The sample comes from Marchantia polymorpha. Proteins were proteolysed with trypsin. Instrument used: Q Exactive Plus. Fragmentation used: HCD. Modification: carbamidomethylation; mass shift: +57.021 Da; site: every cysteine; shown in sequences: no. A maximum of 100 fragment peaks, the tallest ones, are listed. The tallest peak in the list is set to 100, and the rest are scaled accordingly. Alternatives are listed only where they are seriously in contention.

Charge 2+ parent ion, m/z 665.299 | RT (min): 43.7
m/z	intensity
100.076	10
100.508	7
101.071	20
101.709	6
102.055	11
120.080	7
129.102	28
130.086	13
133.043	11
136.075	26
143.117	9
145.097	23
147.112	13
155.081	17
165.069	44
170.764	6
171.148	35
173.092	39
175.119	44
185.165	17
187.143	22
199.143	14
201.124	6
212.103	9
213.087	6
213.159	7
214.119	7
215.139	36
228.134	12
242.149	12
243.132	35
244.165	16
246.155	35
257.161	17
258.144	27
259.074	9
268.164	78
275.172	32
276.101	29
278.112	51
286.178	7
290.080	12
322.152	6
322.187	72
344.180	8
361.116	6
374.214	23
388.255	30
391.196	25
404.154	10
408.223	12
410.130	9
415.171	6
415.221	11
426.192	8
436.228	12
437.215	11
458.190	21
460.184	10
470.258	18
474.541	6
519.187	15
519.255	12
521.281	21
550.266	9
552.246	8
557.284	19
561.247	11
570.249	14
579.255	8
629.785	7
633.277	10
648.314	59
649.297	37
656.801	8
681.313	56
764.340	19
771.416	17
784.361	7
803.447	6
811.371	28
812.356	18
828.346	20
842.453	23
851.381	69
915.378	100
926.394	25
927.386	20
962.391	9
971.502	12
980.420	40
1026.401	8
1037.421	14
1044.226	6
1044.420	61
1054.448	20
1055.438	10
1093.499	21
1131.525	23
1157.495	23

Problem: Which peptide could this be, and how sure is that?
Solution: ATLESM(ox)CFQAR
ID confidence: almost certain, 99%

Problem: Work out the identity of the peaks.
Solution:
immonium Q	101.071
immonium E	102.055
immonium F	120.080
immonium C(cam)	133.043
a2	145.097
b2-18	155.081
b2	173.092
y1	175.119
y2	246.155
b3-18	268.164
b3	286.178
int(TLE)	344.180
y3	374.214
b4	415.221
y7-64^2	426.192
y7^2	458.190
y4	521.281
y9-18^2	570.249
y9^2	579.255
y10^2	629.785
y5	681.313
y6	828.346
y7-64	851.381
y7	915.378
y8-64	980.420
y8-18	1026.401
y8	1044.420
y9	1157.495

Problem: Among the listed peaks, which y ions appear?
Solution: y1, y2, y3, y4, y5, y6, y7, y8, y9 and y10.